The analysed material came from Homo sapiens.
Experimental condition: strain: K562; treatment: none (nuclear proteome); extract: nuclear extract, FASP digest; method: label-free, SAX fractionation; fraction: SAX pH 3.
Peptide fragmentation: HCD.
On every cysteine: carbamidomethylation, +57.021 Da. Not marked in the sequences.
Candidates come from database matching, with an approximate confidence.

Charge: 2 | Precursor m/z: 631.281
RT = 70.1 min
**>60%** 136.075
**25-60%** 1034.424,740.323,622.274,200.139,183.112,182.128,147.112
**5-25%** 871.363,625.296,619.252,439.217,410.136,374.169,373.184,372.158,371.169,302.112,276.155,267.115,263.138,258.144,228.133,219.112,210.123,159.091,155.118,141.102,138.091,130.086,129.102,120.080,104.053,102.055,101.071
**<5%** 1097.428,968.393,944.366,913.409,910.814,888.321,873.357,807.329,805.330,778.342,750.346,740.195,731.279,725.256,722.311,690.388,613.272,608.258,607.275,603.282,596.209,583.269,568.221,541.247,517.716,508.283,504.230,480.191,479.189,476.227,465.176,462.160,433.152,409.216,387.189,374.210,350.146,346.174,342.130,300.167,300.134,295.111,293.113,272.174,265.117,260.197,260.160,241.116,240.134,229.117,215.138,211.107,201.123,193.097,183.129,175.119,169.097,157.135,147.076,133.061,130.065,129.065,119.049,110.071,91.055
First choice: QVYMDWYEK
Est. probability: 0.99
PTMs: none; Molecular formula: C59H80N12O17S; Intensity explained: 70%; Source protein: U5 small nuclear ribonucleoprotein 200 kDa helicase (SNRNP200, O75643); Location: 1388-1396; Taxon: Homo sapiens; Order not fixed by the main ion series: Q1-V2
Annotation: 136.075: imm Y, 200.139: a2, 1034.424: y7, 740.323: y5, 622.274: prec-H2O++, 147.112: y1, 871.363: y6, 625.296: y4, 439.217: y3, 210.123: b2-H2O, 258.144: y2-H2O, 129.102: y1-H2O, 130.086: y1-NH3, 374.169: b3-NH3, 276.155: y2, 619.252: b5-H2O, 159.091: imm W, 267.115: internal YM-CO, 410.136: internal YMD, 228.133: b2, 102.055: imm E, 263.138: internal VY, 104.053: imm M, 302.112: internal DW, 101.071: a1, 373.184: b3-H2O, 293.113: internal YE, 805.330: b6-H2O, 433.152: internal MDW, 465.176: internal DWY, 211.107: b2-NH3, 968.393: b7-H2O, 504.230: b4-H2O, 265.117: internal YE-CO, 722.311: y5-H2O, 350.146: internal WY, 1097.428: b8-H2O, 479.189: internal WYE, 295.111: internal YM, 517.716: y7++